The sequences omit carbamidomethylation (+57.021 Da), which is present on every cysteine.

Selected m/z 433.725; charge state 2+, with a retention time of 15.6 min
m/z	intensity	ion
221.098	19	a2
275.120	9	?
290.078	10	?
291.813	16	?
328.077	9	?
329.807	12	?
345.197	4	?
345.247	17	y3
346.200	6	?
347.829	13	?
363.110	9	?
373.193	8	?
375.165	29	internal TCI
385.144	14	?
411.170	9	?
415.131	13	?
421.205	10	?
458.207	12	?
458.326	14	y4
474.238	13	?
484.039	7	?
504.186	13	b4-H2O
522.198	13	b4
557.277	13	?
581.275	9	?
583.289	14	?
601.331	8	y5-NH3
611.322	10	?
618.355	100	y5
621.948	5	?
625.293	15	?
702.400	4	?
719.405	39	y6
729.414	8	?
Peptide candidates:
- M(ox)TCIVVK 0.98
PTMs: oxidation on M1
Chemical formula: C36H67N9O11S2
Theoretical neutral mass: 865.4401 Da
Intensity explained: 50%
Cleavages seen: 4 of 6
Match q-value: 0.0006
Observed mass: 865.435 Da
Order not fixed by the main ion series: V5-K7

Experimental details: Proteins were proteolysed with trypsin. Recorded on timsTOF Pro.